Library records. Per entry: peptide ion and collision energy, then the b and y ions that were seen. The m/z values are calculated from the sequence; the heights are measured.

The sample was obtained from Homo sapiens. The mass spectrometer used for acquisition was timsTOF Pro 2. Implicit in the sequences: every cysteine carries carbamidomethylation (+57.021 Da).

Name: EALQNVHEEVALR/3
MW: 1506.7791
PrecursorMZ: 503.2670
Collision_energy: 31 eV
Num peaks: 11
427.23 647 y7++
442.23 735 b4
458.31 585 y4
533.79 999 y9++
556.27 594 b5
587.35 766 y5
597.81 753 y10++
716.39 629 y6
853.45 299 y7
952.52 572 y8
1066.56 216 y9

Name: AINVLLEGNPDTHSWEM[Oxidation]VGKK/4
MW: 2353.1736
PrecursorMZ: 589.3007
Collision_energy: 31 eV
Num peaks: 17
299.17 683 b3
398.24 999 b4
511.32 289 b5
609.80 592 y10++
667.31 516 y11++
753.45 299 b7
772.86 556 y13++
801.37 522 y14++
810.47 283 b8
824.41 352 b15++
865.89 391 y15++
893.45 292 y7
922.44 128 y16++
962.45 434 b17++
978.98 375 y17++
980.49 220 y8
1085.53 302 y19++

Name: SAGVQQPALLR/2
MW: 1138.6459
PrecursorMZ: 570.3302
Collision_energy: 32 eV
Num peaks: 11
288.20 420 y2
315.17 465 b4
401.29 383 y3
443.22 365 b5
472.32 174 y4
569.38 601 y5
571.28 537 b6
697.44 586 y6
825.49 999 y7
924.56 184 y8
981.58 184 y9

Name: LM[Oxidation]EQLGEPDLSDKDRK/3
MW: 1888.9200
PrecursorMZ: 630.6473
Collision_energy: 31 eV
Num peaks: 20
261.13 288 b2
303.21 339 y2
390.17 218 b3
431.24 491 y7++
518.23 233 b4
537.28 493 y9++
546.34 264 y4
601.80 460 y10++
630.31 999 y11++
631.31 511 b5
661.36 249 y5
686.86 275 y12++
748.39 328 y6
750.89 880 y13++
815.41 590 y14++
817.38 205 b7
888.93 273 y15++
976.51 244 y8
1073.56 156 y9
1259.62 321 y11

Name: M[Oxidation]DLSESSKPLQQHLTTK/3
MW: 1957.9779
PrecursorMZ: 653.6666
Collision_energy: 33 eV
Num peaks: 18
248.16 409 y2
263.07 350 b2
376.15 308 b3
428.24 323 y7++
463.19 458 b4
533.31 999 y9++
597.35 318 y10++
599.35 181 y5
616.79 323 b11++
684.39 440 y12++
727.41 536 y6
748.91 310 y13++
792.42 911 y14++
848.97 280 y15++
856.42 287 b15++
906.48 427 y16++
1065.61 350 y9
1367.76 292 y12

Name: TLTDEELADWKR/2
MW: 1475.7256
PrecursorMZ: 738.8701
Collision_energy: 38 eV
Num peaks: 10
431.21 693 b4
489.29 999 y3
604.32 290 y4
675.36 647 y5
788.44 624 y6
917.48 545 y7
988.45 409 b9
1046.53 517 y8
1161.55 659 y9
1262.60 704 y10